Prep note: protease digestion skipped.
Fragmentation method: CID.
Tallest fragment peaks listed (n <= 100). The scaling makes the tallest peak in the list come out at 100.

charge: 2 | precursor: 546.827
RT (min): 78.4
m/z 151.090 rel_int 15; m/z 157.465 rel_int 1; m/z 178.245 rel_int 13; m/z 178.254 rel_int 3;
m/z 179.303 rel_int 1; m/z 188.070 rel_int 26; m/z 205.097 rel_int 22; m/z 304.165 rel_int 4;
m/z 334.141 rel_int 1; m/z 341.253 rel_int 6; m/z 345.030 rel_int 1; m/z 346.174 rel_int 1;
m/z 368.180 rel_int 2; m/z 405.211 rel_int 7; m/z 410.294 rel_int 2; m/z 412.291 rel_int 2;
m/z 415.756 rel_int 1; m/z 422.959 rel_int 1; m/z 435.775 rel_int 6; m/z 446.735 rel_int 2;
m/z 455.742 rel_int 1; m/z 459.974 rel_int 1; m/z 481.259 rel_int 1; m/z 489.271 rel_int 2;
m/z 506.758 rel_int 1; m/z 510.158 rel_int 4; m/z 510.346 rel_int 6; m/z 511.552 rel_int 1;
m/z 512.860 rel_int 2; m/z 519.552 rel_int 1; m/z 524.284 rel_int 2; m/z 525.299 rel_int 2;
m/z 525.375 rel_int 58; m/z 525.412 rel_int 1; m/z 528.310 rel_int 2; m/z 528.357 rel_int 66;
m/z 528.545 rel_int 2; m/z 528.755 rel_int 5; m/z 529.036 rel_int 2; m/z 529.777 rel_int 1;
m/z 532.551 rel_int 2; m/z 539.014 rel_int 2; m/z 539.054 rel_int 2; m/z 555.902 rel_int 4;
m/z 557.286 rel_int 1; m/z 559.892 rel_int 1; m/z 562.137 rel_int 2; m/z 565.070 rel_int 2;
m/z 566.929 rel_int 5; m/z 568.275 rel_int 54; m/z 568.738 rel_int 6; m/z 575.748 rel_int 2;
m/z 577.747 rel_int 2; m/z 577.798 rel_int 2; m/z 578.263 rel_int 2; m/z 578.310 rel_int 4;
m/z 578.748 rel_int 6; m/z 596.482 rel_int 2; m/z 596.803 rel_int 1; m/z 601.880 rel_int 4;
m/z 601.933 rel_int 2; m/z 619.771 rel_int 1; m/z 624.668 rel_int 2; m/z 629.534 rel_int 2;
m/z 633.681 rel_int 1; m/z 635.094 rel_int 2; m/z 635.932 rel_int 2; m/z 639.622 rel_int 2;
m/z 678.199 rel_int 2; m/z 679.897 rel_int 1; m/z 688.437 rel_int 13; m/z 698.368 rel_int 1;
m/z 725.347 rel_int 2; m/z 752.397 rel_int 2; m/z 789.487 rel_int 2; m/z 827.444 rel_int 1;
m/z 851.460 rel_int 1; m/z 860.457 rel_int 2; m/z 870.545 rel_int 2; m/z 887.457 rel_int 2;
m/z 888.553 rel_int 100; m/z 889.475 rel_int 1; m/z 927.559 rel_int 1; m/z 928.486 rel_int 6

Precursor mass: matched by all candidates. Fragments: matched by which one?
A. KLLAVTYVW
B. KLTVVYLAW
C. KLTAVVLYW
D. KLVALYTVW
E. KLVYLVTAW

Option D. Matched b and y ion counts: 7 for A, 3 for B, 3 for C, 12 for D and 5 for E.

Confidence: 99%
Explained peaks:
888.55,b8
525.38,b5
568.28,y4
205.10,y1
688.44,b6
405.21,y3
435.78,b8-H2O++
341.25,b3
304.17,y2
412.29,b4
789.49,b7
752.40,y6
870.55,b8-H2O
851.46,y7